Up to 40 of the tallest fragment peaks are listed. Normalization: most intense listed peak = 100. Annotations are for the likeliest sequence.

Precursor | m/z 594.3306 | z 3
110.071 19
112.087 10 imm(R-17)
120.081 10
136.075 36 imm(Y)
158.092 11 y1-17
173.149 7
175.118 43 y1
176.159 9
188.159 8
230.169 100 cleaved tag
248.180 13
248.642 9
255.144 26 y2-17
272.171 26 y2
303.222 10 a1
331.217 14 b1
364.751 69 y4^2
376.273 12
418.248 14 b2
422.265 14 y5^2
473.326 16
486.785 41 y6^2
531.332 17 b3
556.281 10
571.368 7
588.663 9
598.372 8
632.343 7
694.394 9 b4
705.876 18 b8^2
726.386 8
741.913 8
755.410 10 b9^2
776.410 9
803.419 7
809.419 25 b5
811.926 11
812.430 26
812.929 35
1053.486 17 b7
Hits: {"[+229.1629]-TSLYDEDK[+229.1629]VPR": "99%"}
Mods: a TMT 6/10/11-plex tag on the N-terminus and a TMT 6/10/11-plex tag on K8 | Molecular formula: C73[13C]8H131N17[15N]2O25 | Theoretical neutral mass: 1779.9773 Da | Error: -4.1 ppm | Cleavages seen: 10 of 10 | Source protein: Acetyl-CoA carboxylase 1 (Acaca, Q5SWU9) | Species: Mus musculus | Peptide ends: one end was not made by the enzyme

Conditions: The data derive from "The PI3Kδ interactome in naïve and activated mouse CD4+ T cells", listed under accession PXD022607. The biological source of the sample is Mus musculus. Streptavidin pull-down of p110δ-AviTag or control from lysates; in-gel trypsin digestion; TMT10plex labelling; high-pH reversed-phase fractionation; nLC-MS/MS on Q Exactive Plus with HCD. The digest was prepared with trypsin. Peptides were fragmented with HCD and the spectra were recorded on Q Exactive Plus.